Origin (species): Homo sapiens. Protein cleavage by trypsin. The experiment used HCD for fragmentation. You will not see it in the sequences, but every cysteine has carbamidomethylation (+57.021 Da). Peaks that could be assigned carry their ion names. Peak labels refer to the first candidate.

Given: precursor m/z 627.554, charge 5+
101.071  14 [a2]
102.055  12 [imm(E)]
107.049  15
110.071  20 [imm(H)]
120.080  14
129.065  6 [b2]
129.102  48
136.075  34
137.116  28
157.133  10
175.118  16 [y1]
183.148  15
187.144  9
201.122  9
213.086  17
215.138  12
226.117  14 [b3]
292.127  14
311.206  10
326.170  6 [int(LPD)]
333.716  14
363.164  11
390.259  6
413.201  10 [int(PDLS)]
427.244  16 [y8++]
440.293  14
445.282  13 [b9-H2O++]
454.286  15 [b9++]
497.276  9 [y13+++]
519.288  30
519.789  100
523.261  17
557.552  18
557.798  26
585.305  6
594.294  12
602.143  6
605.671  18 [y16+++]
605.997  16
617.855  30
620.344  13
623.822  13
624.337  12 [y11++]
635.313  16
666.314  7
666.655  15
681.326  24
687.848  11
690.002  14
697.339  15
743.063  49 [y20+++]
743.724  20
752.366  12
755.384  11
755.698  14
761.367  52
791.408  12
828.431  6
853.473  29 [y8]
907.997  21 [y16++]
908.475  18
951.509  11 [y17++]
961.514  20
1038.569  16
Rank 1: AGPIKAQKLPDLSPVENKEHKPGPIGKER 0.90
PTMs: none
Chemical formula: C139H233N41O41
Bonds covered: 9 of 28
Source protein: Protein PRRC2C (PRRC2C, Q9Y520)
Organism: Homo sapiens
Neutral mass: 3132.734 Da
Stretches of unproven order: A1-G2, I4-L9, P10-L12, P14-E16, N17-K18, E19-K21, P22-E28